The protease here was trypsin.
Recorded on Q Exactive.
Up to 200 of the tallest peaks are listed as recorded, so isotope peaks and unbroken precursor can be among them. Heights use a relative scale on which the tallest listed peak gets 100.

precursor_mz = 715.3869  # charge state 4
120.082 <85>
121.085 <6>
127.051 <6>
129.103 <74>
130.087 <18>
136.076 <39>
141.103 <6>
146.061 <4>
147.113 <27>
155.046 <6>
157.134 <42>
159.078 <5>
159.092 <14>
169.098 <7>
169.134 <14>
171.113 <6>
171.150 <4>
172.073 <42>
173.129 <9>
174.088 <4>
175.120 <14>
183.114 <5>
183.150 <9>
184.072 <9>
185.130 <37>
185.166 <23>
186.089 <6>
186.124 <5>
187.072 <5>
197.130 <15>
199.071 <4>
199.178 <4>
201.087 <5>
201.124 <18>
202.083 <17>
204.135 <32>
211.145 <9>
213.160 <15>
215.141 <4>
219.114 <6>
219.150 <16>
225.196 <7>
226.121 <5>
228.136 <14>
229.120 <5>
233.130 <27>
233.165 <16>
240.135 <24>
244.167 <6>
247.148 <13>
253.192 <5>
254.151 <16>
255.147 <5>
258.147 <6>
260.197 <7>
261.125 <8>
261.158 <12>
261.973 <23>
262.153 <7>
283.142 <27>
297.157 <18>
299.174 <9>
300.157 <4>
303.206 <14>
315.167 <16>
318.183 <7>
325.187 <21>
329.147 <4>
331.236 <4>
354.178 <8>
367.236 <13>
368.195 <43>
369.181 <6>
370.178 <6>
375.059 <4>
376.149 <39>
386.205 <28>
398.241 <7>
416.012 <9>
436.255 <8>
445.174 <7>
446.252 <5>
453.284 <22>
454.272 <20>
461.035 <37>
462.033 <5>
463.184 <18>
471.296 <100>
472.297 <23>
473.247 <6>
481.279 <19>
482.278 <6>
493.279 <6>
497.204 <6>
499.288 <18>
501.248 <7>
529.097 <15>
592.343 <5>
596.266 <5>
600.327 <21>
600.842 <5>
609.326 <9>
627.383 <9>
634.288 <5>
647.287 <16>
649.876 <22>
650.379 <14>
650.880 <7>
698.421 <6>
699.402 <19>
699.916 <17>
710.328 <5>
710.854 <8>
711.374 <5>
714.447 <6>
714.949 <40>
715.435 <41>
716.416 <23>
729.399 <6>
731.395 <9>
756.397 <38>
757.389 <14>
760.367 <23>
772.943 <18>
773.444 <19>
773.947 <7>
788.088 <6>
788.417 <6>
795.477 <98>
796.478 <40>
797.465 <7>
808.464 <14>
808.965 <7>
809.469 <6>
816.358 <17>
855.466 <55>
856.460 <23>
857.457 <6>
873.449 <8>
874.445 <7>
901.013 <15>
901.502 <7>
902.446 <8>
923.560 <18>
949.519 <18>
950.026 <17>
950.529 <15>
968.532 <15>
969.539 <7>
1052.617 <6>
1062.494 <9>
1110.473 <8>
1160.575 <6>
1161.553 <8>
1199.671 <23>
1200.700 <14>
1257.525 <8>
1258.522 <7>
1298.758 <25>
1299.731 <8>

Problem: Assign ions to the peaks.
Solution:
147.11 y1 +K
204.14 y2 +G
303.21 y3 +V
471.30 y5 +PA
627.38 y7 +GV
698.42 y8 +A
795.48 y9 +P
398.24 y9²⁺
923.56 y10 +K
1052.62 y11 +E
1199.67 y12 +F
1298.76 y13 +V
649.88 y13²⁺
699.40 y14²⁺ +V
772.94 y15²⁺ +F
808.46 y16²⁺ +A
901.01 y18²⁺ +GQ
949.52 y19²⁺ +P
185.13 b2 +AL
299.17 b3 +N
386.21 b4 +S
499.29 b5 +L
129.10 y1-H2O
130.09 y1-NH3
186.12 y2-H2O
454.27 y5-NH3
368.20 b4-H2O
369.18 b4-NH3
481.28 b5-H2O
157.13 a2
141.10 internal PA-CO
169.10 internal PA
169.13 internal VP-CO
171.11 internal AV
173.13 internal SL-CO
174.09 internal NS-CO
183.11 internal SL-H2O
183.15 internal LP-CO
184.07 internal NS-H2O
186.09 internal GQ
197.13 internal VP
201.12 internal SL
202.08 internal NS
211.15 internal LP
219.11 internal AF
226.12 internal PAG
228.14 internal LN
233.13 internal PY-CO
240.14 internal EK-H2O
254.15 internal GVP
258.15 internal EK
261.13 internal PY
283.14 internal PGQ
297.16 internal LNS-H2O
315.17 internal LNS
318.18 internal AFV
325.19 internal PAGV
354.18 internal PGQA
367.24 internal VPAV
376.15 internal PYD
463.18 internal PYDS
493.28 internal FVVF
501.25 internal PGQAF
120.08 immonium F
136.08 immonium Y
121.09 immonium F M+1
472.30 y5 M+1
482.28 b5-H2O M+1
650.38 y13²⁺ M+1
650.88 y13²⁺ M+2
773.44 y15²⁺ M+1
773.95 y15²⁺ M+2
796.48 y9 M+1
808.97 y16²⁺ M+1
809.47 y16²⁺ M+2
950.03 y19²⁺ M+1
950.53 y19²⁺ M+2

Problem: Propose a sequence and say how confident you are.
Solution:
  ALNSLPYDSPGQAFVVFEKPAGVPAVGK: very strong, 99%

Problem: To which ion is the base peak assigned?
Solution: It is y5 at m/z 471.296: the last 5 residues (PAVGK), charge 1+.